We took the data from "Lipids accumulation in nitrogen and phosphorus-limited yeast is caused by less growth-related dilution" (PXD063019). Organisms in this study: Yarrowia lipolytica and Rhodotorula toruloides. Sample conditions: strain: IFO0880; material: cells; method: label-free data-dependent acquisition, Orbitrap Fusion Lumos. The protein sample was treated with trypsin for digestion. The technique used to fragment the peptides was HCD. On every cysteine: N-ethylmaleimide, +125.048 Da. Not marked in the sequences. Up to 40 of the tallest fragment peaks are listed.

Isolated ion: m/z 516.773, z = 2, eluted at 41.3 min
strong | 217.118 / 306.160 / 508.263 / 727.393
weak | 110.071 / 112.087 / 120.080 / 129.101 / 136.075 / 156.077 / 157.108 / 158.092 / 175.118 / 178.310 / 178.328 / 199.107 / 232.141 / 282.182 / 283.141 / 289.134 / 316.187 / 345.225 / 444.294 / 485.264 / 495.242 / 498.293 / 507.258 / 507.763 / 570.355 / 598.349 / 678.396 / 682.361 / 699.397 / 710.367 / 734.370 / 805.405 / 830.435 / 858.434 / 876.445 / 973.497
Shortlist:
  RAAWLEMR (prob. 99%)
Modifications: none; Chemical formula: C45H73N15O11S; Calculated monoisotopic mass: 1031.5335 Da; Matched intensity: 46%; Cleavages seen: 7 of 7; Observed mass: 1031.531 Da; Residues whose order the peaks leave open: none
Assignments: {"112.087": "R-NH3 immonium", "157.108": "y1-H2O+", "158.092": "y1-NH3+", "175.118": "y1+", "289.134": "y2-NH3+", "306.160": "y2+", "485.264": "b4+", "508.263": "precursor-NH3++", "570.355": "a5+", "598.349": "b5+", "699.397": "a6+", "710.367": "b6-NH3+", "727.393": "b6+", "734.370": "y5+", "805.405": "y6+", "830.435": "a7+", "858.434": "b7+", "876.445": "y7+"}